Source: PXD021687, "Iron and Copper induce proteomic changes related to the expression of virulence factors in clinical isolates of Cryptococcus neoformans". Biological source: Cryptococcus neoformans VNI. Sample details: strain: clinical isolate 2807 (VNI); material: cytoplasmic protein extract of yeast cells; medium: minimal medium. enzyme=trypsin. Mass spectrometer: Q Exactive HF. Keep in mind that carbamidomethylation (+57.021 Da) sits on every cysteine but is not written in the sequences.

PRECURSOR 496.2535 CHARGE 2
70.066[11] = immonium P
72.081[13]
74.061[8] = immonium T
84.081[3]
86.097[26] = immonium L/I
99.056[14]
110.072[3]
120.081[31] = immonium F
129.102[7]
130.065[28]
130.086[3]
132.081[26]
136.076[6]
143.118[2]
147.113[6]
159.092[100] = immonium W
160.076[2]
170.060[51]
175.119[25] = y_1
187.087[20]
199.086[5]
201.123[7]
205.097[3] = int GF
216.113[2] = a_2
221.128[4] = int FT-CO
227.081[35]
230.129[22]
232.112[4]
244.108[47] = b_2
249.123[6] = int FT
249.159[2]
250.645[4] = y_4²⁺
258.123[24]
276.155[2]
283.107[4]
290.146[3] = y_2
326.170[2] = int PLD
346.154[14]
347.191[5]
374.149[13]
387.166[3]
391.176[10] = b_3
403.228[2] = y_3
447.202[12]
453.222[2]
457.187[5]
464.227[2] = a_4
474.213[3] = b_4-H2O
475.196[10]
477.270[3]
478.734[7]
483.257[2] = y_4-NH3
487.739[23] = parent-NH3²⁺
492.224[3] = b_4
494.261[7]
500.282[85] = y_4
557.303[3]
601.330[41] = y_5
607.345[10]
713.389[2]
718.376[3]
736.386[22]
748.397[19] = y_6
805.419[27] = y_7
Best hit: WGFTPLDR [near certain]
Calculated monoisotopic mass: 990.4923 Da
Bond coverage: 7 of 7
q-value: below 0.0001
Taxon: Cryptococcus neoformans
Precursor neutral mass: 990.492 Da
Residues the ladder does not order: none